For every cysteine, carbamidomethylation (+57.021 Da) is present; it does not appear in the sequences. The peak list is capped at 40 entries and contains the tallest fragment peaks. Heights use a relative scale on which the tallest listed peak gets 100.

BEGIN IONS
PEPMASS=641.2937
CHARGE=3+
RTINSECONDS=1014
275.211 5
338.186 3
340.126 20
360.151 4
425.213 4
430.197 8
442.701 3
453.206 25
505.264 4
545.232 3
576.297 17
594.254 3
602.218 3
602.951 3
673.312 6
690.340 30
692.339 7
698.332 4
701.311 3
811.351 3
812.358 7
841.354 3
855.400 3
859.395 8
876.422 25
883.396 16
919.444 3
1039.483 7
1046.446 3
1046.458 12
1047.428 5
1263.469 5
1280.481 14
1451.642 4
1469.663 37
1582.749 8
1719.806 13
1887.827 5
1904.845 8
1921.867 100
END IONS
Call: DSHIPFDAYWNADDKK
Confidence in the match: almost certain, 99%
Other candidates: none close
Modified residues: none | Matched intensity: 82% | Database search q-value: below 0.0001 | Protein: DUF3313 domain-containing protein (Amuc_2147, B2UPS7) | Protein positions: 47-62 | Species: Akkermansia muciniphila | Order taken from the database: P5-D7
Fragment ions: precursor = 1921.867, y12 = 1469.663, y6 = 690.340, y7 = 876.422, b4 = 453.206, b3 = 340.126, y5 = 576.297, b8 = 883.396, y14 = 1719.806, b9 = 1046.458, y13 = 1582.749, y7-NH3 = 859.395, y7-NH3^2 = 430.197, b7 = 812.358, y8 = 1039.483, y6-NH3 = 673.312, y2 = 275.211, y12-H2O = 1451.642, a4 = 425.213, y4 = 505.264, a8 = 855.400, y15^3 = 602.951, int. PFDAY = 594.254

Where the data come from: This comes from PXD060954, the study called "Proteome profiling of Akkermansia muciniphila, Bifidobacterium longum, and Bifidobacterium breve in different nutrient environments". The origin of the sample is Akkermansia muciniphila ATCC BAA-835. The sample: strain: ATCC BAA-835; treatment: monoculture; medium: BHI base medium; material: cell pellet; time: 24 h. The enzyme used for digestion was trypsin. The instrument was timsTOF Pro.